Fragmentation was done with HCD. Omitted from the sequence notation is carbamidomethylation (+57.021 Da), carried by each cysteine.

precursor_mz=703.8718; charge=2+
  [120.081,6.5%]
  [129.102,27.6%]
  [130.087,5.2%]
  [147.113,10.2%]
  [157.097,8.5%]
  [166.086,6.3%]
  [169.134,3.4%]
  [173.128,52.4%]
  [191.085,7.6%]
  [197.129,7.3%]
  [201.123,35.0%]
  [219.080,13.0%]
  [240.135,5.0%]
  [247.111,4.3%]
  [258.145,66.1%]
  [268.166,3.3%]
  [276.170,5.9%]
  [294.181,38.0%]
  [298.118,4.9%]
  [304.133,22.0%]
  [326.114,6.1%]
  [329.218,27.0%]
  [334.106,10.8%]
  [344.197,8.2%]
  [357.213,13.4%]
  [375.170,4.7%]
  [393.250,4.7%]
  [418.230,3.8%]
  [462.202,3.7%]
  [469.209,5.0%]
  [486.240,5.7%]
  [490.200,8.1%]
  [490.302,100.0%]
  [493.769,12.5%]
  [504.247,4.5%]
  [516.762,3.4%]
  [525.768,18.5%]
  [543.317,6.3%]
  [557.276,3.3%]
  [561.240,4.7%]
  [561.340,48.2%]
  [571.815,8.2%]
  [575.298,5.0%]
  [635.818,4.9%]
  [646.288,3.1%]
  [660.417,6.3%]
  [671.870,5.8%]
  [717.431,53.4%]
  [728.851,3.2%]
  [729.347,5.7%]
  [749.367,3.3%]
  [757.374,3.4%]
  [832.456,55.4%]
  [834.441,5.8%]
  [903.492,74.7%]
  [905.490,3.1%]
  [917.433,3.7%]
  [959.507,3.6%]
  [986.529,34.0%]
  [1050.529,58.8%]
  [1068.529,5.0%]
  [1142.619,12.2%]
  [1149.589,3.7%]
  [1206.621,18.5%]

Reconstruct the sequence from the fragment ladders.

Charge 2+ and m/z 703.8718 put the neutral mass of the precursor at 1405.729 Da.

y fragments, read from the C-terminus, starting with one water and one proton (19.018):
y1 147.113: +128.095 = K
y2 294.181: +147.068 = F
y3 393.250: +99.069 = V
y4 490.302: +97.052 = P
y5 561.340: +71.038 = A
y? 717.431: +156.091 = maybe R, or G + V; order not shown
y? 832.456: +115.025 = D
y? 903.492: +71.036 = A
y? 1050.529: +147.037 = M(+15.99)
y? 1149.589: +99.060 = V
y? 1206.621: +57.032 = G
From the last y ion up to MH+: 200.12 = maybe L/I + S, or T + V; order not shown

The b series goes from the N-terminus, and its starting value is a proton (1.007):
b2 201.123: +200.116 = maybe L/I + S, or T + V; order not shown
b3 258.145: +57.022 = G
b4 357.213: +99.068 = V
b5 504.247: +147.034 = M(+15.99)
b? 917.433: +413.186 = a gap (residues unknown)

Partial sequence: [gap 200.116]GVM[+15.9949]AD[gap 156.091]APVFK.

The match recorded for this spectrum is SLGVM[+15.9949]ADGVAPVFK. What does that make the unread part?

SL weighs 200.116, for the gap of 200.116.
GV weighs 156.090, for the gap of 156.091.
Whole peptide: calculated 1405.728 Da, measured 1405.729.

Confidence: high
What each peak is: y1 at 147.113, y2 at 294.181, y3 at 393.250, y4 at 490.302, y5 at 561.340, y7 at 717.431, y8 at 832.456, y9 at 903.492, y10 at 1050.529, y10 2+ at 525.768, y11 at 1149.589, y11 2+ at 575.298, y12 at 1206.621, b2 at 201.123, b3 at 258.145, b4 at 357.213, b5 at 504.247, b10 at 917.433, y1-H2O at 129.102, y1-NH3 at 130.087, y2-H2O at 276.170, y10-CH4SO at 986.529, y10-CH4SO 2+ at 493.769, y10-H2O 2+ at 516.762, y12-CH4SO at 1142.619, b3-H2O at 240.135, b5-H2O at 486.240, b6-H2O at 557.276, a2 at 173.128, a4 at 329.218, parent-CH4SO 2+ at 671.870, internal GV at 157.097, internal PV-CO at 169.134, internal M[+15.9949]A-CO at 191.085, internal PV at 197.129, internal M[+15.9949]A at 219.080, internal VM[+15.9949] at 247.111, internal VAP at 268.166, internal GVM[+15.9949] at 304.133, internal M[+15.9949]AD at 334.106, internal PVF at 344.197, internal GVM[+15.9949]A at 375.170, immonium F at 120.081